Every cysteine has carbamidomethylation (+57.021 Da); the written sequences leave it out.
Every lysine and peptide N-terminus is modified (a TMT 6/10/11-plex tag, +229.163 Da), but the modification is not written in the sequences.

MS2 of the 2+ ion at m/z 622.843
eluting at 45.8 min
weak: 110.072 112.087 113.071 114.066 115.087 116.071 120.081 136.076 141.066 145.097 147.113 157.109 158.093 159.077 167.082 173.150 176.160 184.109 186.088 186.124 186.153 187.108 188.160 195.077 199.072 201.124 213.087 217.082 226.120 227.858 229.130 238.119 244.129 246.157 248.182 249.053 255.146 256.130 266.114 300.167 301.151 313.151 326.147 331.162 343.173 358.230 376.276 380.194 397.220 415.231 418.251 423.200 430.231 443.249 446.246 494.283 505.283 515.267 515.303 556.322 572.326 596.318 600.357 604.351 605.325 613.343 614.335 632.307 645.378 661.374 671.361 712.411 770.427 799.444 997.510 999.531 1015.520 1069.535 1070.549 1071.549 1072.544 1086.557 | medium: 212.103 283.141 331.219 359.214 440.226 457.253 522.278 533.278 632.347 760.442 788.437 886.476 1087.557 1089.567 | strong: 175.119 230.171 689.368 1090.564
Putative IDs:
#1 ESSVGVPNAR (0.99)
Calculated mass: 1243.6724 Da
Explained intensity: 65%
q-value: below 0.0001
Neutral mass: 1243.671 Da
Stretches of unproven order: P7-N8
Peak assignments: 175.119 = y1, 246.157 = y2, 457.253 = y4, 556.322 = y5, 613.343 = y6, 712.411 = y7, 799.444 = y8, 886.476 = y9, 359.214 = b1, 446.246 = b2, 533.278 = b3, 632.347 = b4, 689.368 = b5, 788.437 = b6, 999.531 = b8, 157.109 = y1-H2O, 158.093 = y1-NH3, 229.130 = y2-NH3, 343.173 = y3-NH3, 440.226 = y4-NH3, 596.318 = y6-NH3, 515.267 = b3-H2O, 671.361 = b5-H2O, 770.427 = b6-H2O, 331.219 = a1, 418.251 = a2, 505.283 = a3, 604.351 = a4, 661.374 = a5, 760.442 = a6, 614.335 = p-NH3++, 184.109 = internal-PN-CO, 186.088 = internal-NA, 187.108 = internal-SV, 212.103 = internal-PN, 226.120 = internal-SVG-H2O, 244.129 = internal-SVG, 283.141 = internal-PNA, 331.162 = internal-SSVG, 112.087 = imm. R-NH3, 230.171 = tag ion

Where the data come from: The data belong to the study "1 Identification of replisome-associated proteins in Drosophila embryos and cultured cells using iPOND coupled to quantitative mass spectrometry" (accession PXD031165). In terms of species, the sample is from Drosophila melanogaster. The sample: extract: iPOND streptavidin pull-down of EdU-labelled nascent chromatin; multiplexed conditions: EdU pulse and thymidine chase replicates. Proteins were cut into peptides with trypsin. The technique used to fragment the peptides was HCD.